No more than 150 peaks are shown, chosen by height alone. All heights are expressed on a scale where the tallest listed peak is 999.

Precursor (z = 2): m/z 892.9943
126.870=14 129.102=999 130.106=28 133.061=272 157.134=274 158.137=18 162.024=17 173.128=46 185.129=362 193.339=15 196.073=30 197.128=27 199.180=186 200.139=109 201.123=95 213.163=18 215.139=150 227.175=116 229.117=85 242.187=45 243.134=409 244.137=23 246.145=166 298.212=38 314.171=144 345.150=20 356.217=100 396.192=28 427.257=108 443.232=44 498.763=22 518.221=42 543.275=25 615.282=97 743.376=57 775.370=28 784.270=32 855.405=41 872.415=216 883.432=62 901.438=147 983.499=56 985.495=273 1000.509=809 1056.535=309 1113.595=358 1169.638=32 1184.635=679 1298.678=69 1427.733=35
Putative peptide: KPPTFGDASVIALELLN (prob. 90%)
Chemical formula: C82H133N19O25; Monoisotopic mass: 1783.9720 Da; Precursor mass error: +1.1 ppm; Explained intensity: 43%; Protein: ATP synthase F(1) complex subunit gamma, mitochondrial (Atp5f1c, Q91VR2); Position in protein: 159-175; Protein's organism: Mus musculus; Neutral mass: 1783.974 Da; Peptide ends: one end was not made by the enzyme
Fragment annotation:
* 133.061 = y1
* 246.145 = y2
* 743.376 = b7
* 901.438 = b9
* 1000.509 = b10
* 1113.595 = b11
* 1184.635 = b12
* 229.117 = y2-NH3
* 883.432 = b9-H2O
* 298.212 = internal IAL
* 314.171 = internal ALE
* 356.217 = internal LEL
* 427.257 = internal IALE
* 443.232 = internal PPTF
* 518.221 = internal PTFGD
* 615.282 = internal PPTFGD

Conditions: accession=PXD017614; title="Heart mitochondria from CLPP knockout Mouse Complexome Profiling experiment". Origin (species): Mus musculus. Experimental condition: material: heart mitochondria; extract: digitonin, BN-PAGE gel slices. Enzymatic digestion was performed using trypsin. Measurements were performed with Q Exactive as the instrument. Peaks come from MaxQuant's processed lists, in which most multiply charged fragments are given as 1+.